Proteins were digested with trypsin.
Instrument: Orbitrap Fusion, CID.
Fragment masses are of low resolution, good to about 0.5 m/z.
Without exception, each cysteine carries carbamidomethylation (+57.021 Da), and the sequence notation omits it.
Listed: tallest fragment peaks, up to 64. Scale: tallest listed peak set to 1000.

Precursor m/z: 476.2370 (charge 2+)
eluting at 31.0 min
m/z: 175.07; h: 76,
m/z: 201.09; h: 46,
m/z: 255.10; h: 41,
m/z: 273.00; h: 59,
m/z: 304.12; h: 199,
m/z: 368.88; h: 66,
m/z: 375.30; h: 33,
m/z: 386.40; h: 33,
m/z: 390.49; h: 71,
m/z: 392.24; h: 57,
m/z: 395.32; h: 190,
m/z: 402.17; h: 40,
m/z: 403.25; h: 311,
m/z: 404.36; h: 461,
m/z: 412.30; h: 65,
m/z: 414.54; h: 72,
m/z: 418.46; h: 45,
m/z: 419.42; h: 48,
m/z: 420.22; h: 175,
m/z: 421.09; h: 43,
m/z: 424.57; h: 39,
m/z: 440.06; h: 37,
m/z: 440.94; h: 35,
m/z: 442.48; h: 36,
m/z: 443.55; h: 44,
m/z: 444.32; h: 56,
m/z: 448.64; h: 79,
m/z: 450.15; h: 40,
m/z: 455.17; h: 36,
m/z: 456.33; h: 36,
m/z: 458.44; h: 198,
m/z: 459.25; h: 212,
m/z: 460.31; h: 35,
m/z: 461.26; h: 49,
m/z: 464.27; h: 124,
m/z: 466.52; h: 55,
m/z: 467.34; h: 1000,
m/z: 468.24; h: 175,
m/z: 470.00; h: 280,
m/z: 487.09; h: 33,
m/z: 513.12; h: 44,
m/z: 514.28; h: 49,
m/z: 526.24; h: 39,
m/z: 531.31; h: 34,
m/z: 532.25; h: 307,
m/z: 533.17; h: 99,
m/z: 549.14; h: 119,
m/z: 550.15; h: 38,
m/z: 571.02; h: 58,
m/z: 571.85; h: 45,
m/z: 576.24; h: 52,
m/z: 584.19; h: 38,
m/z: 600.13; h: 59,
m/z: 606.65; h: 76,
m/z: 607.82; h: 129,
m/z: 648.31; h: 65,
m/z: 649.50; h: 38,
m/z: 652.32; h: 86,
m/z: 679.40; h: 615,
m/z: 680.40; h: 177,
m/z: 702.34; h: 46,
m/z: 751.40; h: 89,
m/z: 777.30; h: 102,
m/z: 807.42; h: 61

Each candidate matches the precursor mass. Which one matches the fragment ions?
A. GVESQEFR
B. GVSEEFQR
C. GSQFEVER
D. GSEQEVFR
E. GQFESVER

C
The b and y ions that match come to 2 for A, 4 for B, 12 for C, 8 for D and 6 for E.

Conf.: very high
Explained peaks: 175.07 y1+, 255.10 b3-H2O+, 273.00 b3+, 304.12 y2+, 395.32 y6-H2O++, 402.17 b4-H2O+, 403.25 y3+, 404.36 y6++, 420.22 b4+, 421.09 b4+ isotope, 467.34 precursor-H2O++, 514.28 y4-H2O+, 532.25 y4+, 533.17 y4+ isotope, 549.14 b5+, 550.15 b5+ isotope, 648.31 b6+, 679.40 y5+, 680.40 y5+ isotope, 777.30 b7+, 807.42 y6+